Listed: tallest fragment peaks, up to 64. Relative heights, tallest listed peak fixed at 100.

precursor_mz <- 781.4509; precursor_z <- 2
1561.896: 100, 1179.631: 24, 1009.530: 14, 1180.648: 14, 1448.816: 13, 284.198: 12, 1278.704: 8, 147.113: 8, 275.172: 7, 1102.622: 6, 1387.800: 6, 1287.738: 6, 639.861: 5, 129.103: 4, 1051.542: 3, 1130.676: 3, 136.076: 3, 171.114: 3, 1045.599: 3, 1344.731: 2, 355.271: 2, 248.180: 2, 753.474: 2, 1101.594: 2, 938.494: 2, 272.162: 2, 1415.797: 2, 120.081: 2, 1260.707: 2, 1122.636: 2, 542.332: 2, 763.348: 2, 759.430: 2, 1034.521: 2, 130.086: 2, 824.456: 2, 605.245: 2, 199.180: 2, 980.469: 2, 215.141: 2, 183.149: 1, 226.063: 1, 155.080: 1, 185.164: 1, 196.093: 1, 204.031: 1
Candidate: LGLVGLANTLAIEGAK, carrying a sodium ion in place of a proton (+21.982 Da) at an undetermined site
ID confidence: probable
Protein match: Peroxisomal multifunctional enzyme type 2 (LOC113504311, A0A7E5WQC5)
Species: Trichoplusia ni
Precursor neutral mass: 1560.887 Da
Interpreted peaks:
1561.896: 100 "prec+", 1179.631: 24 "y12+", 1009.530: 14 "y10+", 1180.648: 14 "?", 1448.816: 13 "y15+", 284.198: 12 "b3+", 1278.704: 8 "y13+", 147.113: 8 "y1+", 275.172: 7 "y3+", 1102.622: 6 "?", 1387.800: 6 "a15+", 1287.738: 6 "b13+", 639.861: 5 "y13++", 129.103: 4 "y1-H2O+", 1051.542: 3 "?", 1130.676: 3 "?", 136.076: 3 "?", 171.114: 3 "b2+", 1045.599: 3 "?", 1344.731: 2 "b14+", 355.271: 2 "?", 248.180: 2 "?", 753.474: 2 "?", 1101.594: 2 "?", 938.494: 2 "y9+", 272.162: 2 "?", 1415.797: 2 "b15+", 120.081: 2 "?", 1260.707: 2 "y13-H2O+", 1122.636: 2 "?", 542.332: 2 "?", 763.348: 2 "?", 759.430: 2 "?", 1034.521: 2 "?", 130.086: 2 "y1-NH3+", 824.456: 2 "y8+", 605.245: 2 "?", 199.180: 2 "?", 980.469: 2 "?", 215.141: 2 "?", 183.149: 1 "?", 226.063: 1 "?", 155.080: 1 "?", 185.164: 1 "?", 196.093: 1 "?", 204.031: 1 "?"

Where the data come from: The study's record names Spodoptera frugiperda and Trichoplusia ni. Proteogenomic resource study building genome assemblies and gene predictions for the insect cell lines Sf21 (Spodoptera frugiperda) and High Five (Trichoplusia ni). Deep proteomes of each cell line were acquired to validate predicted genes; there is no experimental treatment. The sample: strain: High Five; material: cells; extract: tryptic peptides, high pH reversed-phase prefractionated; method: MaxQuant Andromeda peak list, HCD FTMS. Digestion: trypsin. Note that fragments of known charge are reported as if singly charged.